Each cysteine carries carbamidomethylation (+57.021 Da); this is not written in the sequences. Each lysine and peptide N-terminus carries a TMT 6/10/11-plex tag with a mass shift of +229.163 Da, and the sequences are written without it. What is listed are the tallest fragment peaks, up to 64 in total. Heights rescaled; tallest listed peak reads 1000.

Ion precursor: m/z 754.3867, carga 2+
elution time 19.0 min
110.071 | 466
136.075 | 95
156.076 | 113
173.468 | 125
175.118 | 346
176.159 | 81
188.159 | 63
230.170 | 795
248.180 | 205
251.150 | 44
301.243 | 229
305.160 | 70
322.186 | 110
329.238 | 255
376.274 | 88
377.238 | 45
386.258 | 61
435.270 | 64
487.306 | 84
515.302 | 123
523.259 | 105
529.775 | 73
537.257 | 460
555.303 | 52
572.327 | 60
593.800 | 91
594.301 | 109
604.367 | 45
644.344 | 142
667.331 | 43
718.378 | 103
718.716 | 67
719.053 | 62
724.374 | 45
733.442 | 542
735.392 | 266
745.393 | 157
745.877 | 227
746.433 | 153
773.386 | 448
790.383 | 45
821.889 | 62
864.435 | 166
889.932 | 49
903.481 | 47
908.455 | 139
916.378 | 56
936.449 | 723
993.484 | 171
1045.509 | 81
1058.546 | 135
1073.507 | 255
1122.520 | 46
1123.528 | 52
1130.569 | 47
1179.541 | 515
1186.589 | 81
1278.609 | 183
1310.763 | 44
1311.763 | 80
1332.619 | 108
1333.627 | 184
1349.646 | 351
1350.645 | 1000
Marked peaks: 175.12 (y1), 322.19 (y2), 435.27 (y3), 572.33 (y4), 735.39 (y5), 864.44 (y6), 993.48 (y7), 1122.52 (y8), 1179.54 (y9), 329.24 (b1), 386.26 (b2), 515.30 (b3), 644.34 (b4), 773.39 (b5), 936.45 (b6), 1073.51 (b7), 537.26 (b7²⁺), 1186.59 (b8), 593.80 (b8²⁺), 667.33 (b9²⁺), 305.16 (y2-NH3), 555.30 (y4-NH3), 301.24 (a1), 487.31 (a3), 745.39 (a5), 908.46 (a6), 1045.51 (a7), 745.88 (precursor-NH3²⁺), 251.15 (int. HI), 110.07 (H immonium), 136.08 (Y immonium), 230.17 (whole tag), 594.30 (b8²⁺ 13C), 1123.53 (y8 13C)
Peptide call: VGEEEYHIFR (99%)
Monoisotopic mass: 1506.7670 Da | Error: -5.4 ppm | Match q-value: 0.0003 | Source protein: Putative mitochondrial 10 kDa heat shock protein (CTHT_0031390, G0S4L1) | Residues: 86-95 | Neutral mass: 1506.759 Da | Order taken from the database: none

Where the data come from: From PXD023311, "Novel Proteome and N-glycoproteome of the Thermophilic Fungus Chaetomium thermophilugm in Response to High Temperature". Sample from Thermochaetoides thermophila. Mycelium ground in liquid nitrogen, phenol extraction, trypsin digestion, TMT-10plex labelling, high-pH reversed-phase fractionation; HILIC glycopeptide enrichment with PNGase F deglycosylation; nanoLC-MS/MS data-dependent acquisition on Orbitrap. Sample details: strain: CGMCC 3.17990; material: mycelium; medium: CCM medium; time: 3 days growth; temperature: 30, 50 and 55 °C mixed in one TMT set; fraction: 8. The digestion used trypsin. Run on Q Exactive Plus, fragmented with HCD.